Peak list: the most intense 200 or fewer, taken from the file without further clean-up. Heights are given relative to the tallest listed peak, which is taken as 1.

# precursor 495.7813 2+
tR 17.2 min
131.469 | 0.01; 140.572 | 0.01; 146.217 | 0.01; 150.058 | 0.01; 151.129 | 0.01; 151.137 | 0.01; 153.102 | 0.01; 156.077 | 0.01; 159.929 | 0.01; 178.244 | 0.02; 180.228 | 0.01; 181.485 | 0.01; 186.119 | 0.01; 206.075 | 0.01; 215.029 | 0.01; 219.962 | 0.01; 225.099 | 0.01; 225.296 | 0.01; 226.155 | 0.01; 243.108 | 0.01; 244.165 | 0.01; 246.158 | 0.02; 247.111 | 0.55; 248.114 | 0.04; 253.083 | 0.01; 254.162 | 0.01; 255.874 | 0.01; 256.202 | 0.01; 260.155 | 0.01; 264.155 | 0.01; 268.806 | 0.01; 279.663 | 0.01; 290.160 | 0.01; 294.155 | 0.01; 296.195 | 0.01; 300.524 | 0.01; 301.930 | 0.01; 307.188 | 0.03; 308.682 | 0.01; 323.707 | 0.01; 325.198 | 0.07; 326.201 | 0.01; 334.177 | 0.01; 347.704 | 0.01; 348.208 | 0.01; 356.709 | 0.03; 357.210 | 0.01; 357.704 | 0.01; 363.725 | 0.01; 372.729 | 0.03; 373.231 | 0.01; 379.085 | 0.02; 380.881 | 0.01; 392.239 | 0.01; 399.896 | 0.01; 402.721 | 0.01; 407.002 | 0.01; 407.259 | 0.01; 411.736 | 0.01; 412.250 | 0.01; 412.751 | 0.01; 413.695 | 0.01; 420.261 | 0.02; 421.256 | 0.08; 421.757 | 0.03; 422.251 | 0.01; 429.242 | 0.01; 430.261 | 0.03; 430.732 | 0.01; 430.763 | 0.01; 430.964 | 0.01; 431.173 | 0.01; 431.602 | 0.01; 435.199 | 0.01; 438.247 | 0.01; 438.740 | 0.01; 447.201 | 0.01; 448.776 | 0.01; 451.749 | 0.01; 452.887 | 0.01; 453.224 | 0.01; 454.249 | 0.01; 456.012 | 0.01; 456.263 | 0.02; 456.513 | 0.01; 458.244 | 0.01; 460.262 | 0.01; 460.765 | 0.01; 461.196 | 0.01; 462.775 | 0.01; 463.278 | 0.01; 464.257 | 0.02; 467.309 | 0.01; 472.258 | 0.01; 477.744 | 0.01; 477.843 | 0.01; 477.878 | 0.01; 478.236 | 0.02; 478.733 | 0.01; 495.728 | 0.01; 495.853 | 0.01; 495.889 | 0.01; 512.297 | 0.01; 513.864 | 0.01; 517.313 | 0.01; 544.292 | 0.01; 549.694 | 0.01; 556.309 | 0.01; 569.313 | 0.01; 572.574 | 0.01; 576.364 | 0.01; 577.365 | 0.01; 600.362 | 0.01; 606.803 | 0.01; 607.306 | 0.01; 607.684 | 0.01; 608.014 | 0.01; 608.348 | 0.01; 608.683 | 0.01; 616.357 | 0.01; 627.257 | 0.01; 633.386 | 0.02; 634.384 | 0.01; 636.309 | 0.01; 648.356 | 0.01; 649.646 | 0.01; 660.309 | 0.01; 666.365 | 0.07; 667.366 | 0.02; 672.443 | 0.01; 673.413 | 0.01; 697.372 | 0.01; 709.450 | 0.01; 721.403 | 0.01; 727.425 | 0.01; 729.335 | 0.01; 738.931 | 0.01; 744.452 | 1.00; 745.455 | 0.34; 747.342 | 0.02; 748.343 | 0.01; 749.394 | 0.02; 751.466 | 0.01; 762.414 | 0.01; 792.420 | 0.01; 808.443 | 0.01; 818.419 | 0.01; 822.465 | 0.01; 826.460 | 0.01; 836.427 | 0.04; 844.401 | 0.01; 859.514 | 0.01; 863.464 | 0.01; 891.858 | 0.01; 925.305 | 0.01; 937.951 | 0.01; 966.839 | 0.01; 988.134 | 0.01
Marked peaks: {"150.058": "y1", "226.155": "internal PK", "247.111": "y2", "248.114": "y2 isotope", "254.162": "internal PR", "260.155": "b5 2+", "307.188": "b3-H2O", "308.682": "b6 2+", "325.198": "b3", "326.201": "b3 isotope", "363.725": "b7-H2O 2+", "372.729": "b7 2+", "373.231": "b7 2+ isotope", "411.736": "y7 2+", "412.250": "b8-H2O 2+", "412.751": "b8-H2O 2+ isotope", "420.261": "internal PPPK", "421.256": "b8 2+", "421.757": "b8 2+ isotope", "422.251": "b4", "451.749": "y8-NH3 2+", "454.249": "y4-H2O", "460.262": "y8 2+", "460.765": "y8 2+ isotope", "472.258": "y4", "517.313": "internal PPPKP", "569.313": "y5", "616.357": "b6", "666.365": "y6", "667.366": "y6 isotope", "673.413": "internal PRPPPK", "727.425": "b7-NH3", "744.452": "b7", "745.455": "b7 isotope", "822.465": "y7"}
Candidate: APRPPPKPM
Match probability: 99%
Elemental formula: C45H75N13O10S | Calculated mass: 989.5481 Da

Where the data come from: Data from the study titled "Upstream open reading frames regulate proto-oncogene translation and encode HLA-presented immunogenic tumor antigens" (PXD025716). Species: Homo sapiens. Conditions of this sample: material: CD34-enriched hematopoietic progenitor cells from mobilized blood; clinical group: benign (no hematological malignancy); extract: HLA class I peptides (W6/32 immunoaffinity); method: nano-LC-MS/MS, Orbitrap Fusion Lumos, CID, positive. The workflow contained no protease digestion step. Fragmentation | CID.